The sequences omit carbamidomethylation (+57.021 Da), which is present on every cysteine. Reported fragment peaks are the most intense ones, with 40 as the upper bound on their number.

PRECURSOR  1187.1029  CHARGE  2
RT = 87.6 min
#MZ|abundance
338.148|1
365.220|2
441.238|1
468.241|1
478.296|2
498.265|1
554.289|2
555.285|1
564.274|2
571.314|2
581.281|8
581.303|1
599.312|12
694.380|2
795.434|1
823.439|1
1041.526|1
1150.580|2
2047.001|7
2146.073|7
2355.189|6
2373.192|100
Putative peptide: NIVNGTPVEDALQEAQDTLAFK [90%]
Modifications: none
Theoretical neutral mass: 2372.1860 Da
Backbone bonds with an ion: 10 of 21
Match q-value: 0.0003
Observed mass: 2372.191 Da
Cleavage: one end was not made by the enzyme
Fragment annotation: [(2373.192, "p+"), (599.312, "b6+"), (2047.001, "y19+"), (2146.073, "y20+"), (1150.580, "y10+"), (694.380, "y6+"), (365.220, "y3+"), (478.296, "y4+"), (581.303, "b6-H2O+"), (498.265, "b5+"), (441.238, "b4+"), (795.434, "b8+")]

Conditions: Proteolytic enzyme: trypsin.